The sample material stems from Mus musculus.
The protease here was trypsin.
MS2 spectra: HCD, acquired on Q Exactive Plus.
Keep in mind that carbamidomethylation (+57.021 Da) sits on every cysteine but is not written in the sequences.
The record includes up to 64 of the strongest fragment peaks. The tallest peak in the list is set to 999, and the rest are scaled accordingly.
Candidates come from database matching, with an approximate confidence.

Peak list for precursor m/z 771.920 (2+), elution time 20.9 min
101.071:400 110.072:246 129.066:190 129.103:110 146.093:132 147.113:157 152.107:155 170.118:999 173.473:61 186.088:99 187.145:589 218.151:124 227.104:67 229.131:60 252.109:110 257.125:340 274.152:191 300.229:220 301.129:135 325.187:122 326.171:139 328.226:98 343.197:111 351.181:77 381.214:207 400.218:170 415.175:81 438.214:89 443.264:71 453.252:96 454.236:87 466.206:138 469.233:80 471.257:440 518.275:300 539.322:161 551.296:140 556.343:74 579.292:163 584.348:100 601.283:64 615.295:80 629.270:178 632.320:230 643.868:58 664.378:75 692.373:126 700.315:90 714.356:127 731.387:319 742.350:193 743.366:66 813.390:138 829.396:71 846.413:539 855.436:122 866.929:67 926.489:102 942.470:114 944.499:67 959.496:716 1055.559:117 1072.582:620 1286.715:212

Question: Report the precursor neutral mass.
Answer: In daltons, 1541.825, from (m/z − 1.00728) × 2.

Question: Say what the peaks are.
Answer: 147.113 -> y(1) +K, 218.151 -> y(2) +A, 381.214 -> y(3) +Y, 518.275 -> y(4) +H, 632.320 -> y(5) +N, 731.387 -> y(6) +V, 846.413 -> y(7) +D, 959.496 -> y(8) +I, 1072.582 -> y(9) +L, 1286.715 -> y(10) +K[hydroxyisobutyryl], 643.868 -> y(10)++, 129.066 -> b(2) +AG, 257.125 -> b(3) +Q, 471.257 -> b(4) +K[hydroxyisobutyryl], 584.348 -> b(5) +L, 129.103 -> y(1)-H2O, 615.295 -> y(5)-NH3, 714.356 -> y(6)-NH3, 829.396 -> y(7)-NH3, 942.470 -> y(8)-NH3, 1055.559 -> y(9)-NH3, 453.252 -> b(4)-H2O, 454.236 -> b(4)-NH3, 101.071 -> a(2), 229.131 -> a(3), 443.264 -> a(4), 556.343 -> a(5), 186.088 -> int(GQ), 252.109 -> int(NH), 300.229 -> int(K[hydroxyisobutyryl]L-CO), 301.129 -> int(HY), 328.226 -> int(K[hydroxyisobutyryl]L), 343.197 -> int(QK[hydroxyisobutyryl]), 351.181 -> int(VNH), 400.218 -> int(GQK[hydroxyisobutyryl]), 415.175 -> int(NHY), 466.206 -> int(DVNH), 110.072 -> immonium H

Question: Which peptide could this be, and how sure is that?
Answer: AGQK[hydroxyisobutyryl]LIDVNHYAK, 90%

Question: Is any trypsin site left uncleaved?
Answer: No missed cleavages.